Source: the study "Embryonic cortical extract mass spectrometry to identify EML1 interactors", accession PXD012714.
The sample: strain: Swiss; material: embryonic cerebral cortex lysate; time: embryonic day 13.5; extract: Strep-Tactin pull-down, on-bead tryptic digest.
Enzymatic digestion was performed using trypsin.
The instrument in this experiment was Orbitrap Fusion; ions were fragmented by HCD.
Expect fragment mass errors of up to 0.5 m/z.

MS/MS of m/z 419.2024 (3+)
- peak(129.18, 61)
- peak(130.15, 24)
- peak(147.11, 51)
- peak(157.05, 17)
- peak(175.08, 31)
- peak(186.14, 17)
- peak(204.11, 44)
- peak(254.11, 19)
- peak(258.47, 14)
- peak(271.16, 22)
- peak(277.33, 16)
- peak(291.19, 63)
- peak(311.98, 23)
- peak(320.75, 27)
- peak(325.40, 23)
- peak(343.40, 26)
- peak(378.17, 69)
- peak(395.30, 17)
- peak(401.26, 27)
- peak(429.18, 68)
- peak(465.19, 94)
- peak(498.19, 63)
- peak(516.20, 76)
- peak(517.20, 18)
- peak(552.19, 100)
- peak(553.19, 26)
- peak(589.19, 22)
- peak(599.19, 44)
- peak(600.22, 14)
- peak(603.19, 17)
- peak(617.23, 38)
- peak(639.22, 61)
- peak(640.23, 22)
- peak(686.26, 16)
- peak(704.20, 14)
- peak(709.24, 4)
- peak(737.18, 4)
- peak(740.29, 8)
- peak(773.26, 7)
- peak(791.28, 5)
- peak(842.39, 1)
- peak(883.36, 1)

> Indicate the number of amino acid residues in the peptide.
A total of 13 residues.

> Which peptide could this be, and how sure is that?
NRTGSTSSSSSGK, probability 99%

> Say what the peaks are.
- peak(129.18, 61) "unknown"
- peak(130.15, 24) "unknown"
- peak(147.11, 51) "y1"
- peak(157.05, 17) "unknown"
- peak(175.08, 31) "unknown"
- peak(186.14, 17) "y2-H2O"
- peak(204.11, 44) "y2"
- peak(254.11, 19) "b2-NH3"
- peak(258.47, 14) "unknown"
- peak(271.16, 22) "b2"
- peak(277.33, 16) "unknown"
- peak(291.19, 63) "y3"
- peak(311.98, 23) "unknown"
- peak(320.75, 27) "unknown"
- peak(325.40, 23) "unknown"
- peak(343.40, 26) "unknown"
- peak(378.17, 69) "y4"
- peak(395.30, 17) "unknown"
- peak(401.26, 27) "unknown"
- peak(429.18, 68) "b4"
- peak(465.19, 94) "y5"
- peak(498.19, 63) "b5-H2O"
- peak(516.20, 76) "b5"
- peak(517.20, 18) "b5 isotope"
- peak(552.19, 100) "y6"
- peak(553.19, 26) "y6 isotope"
- peak(589.19, 22) "unknown"
- peak(599.19, 44) "unknown"
- peak(600.22, 14) "unknown"
- peak(603.19, 17) "unknown"
- peak(617.23, 38) "b6"
- peak(639.22, 61) "y7"
- peak(640.23, 22) "y7 isotope"
- peak(686.26, 16) "b7-H2O"
- peak(704.20, 14) "b7"
- peak(709.24, 4) "unknown"
- peak(737.18, 4) "unknown"
- peak(740.29, 8) "y8"
- peak(773.26, 7) "b8-H2O"
- peak(791.28, 5) "b8"
- peak(842.39, 1) "unknown"
- peak(883.36, 1) "unknown"

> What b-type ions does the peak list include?
b2, b4, b5, b6, b7 and b8.

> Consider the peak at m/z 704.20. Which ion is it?
The peak at m/z 704.20 is b7: the first 7 residues (NRTGSTS), charge 1+.